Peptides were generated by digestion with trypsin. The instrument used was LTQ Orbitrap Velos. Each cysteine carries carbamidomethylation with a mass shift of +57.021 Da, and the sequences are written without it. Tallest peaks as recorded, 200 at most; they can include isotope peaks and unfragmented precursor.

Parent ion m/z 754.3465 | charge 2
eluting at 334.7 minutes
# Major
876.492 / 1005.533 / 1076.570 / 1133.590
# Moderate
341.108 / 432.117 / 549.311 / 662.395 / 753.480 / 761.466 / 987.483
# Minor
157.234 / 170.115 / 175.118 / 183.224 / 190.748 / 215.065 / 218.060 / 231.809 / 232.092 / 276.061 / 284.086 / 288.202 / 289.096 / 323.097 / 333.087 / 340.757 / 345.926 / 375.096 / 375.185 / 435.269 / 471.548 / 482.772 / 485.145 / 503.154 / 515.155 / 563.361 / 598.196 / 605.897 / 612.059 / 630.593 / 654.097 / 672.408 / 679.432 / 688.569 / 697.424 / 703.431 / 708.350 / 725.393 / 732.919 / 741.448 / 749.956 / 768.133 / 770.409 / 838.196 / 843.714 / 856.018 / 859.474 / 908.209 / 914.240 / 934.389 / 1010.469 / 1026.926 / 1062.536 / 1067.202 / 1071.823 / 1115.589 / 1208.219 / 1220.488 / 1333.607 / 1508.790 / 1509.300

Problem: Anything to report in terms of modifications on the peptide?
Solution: Yes, report acetylation on the N-terminus.

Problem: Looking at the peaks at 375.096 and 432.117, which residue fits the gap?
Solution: Spacing 57.021 -> glycine (G), residue mass 57.021.

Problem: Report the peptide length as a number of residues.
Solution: 13 residues.

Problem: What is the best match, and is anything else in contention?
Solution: (ac)-GDCGAEDVLNFLR
Estimated probability: 0.99

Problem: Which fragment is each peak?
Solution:
ion	m/z
y10	1133.590
y8	1005.533
y7	876.492
y9	1076.570
y5	662.395
y6	761.466
y4	549.311
b4	432.117
y10-H2O	1115.589
b5	503.154
b11	1220.488
b3	375.096
y3	435.269
b2	215.065
y2	288.202
y1	175.118
b5-H2O	485.145
int(CGA)	289.096
int(DCG)	333.087
int(CG)	218.060